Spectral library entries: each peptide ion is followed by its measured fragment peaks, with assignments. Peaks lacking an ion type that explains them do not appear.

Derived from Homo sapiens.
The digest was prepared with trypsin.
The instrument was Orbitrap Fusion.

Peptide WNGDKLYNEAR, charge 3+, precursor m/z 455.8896
136.0745	62	imm(Y)
159.0901	55	imm(W)
175.1181	29	y1
246.1559	24	y2
375.1932	18	y3
489.2396	53	y4
581.7802	17	y10-NH3++
590.2921	27	y10++
652.3059	100	y5
765.3859	85	y6
Est. probability: 99%